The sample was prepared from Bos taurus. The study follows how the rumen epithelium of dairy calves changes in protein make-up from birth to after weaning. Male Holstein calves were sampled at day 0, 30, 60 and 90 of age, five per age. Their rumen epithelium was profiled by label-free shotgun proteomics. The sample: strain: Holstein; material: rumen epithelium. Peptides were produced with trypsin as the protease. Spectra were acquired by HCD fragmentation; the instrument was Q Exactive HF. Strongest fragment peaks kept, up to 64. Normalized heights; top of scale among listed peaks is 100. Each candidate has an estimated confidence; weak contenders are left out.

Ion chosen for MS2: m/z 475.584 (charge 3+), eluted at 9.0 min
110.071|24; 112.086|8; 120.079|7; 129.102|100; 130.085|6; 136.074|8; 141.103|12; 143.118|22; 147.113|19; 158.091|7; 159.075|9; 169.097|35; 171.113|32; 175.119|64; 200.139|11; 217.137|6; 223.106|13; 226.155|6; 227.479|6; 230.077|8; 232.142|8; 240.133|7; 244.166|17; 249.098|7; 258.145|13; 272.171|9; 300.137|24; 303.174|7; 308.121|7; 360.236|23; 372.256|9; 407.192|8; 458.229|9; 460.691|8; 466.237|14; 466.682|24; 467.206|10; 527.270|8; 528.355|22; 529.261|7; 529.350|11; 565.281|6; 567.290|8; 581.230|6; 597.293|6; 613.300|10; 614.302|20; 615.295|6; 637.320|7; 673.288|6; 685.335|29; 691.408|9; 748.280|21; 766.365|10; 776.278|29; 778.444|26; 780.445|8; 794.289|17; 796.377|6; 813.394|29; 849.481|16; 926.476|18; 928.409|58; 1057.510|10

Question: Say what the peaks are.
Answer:
y1 +R 175.119
y2 +Q 303.174
y4 +SH 527.270
y5 +S 614.302
y6 +A 685.335
y7 +Q 813.394
y8 +L 926.476
y9 +M 1057.510
y9^2 529.261
y11^2 +PA 613.300
b2 +AK 200.139
y1-NH3 158.091
y7-NH3 796.377
internal PAM 300.137
immonium H 110.071
immonium R-NH3 112.086

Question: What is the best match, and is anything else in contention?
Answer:
- AKPAMLQASSHQR | 99%
Likely co-fragmented peptide: VASYGVKPK, charge 2, m/z 474.78; its peaks: y1 147.113, b2 171.113, y2 244.166, b3 258.145, y3 372.256, y6 691.408, y7 778.444, y8 849.481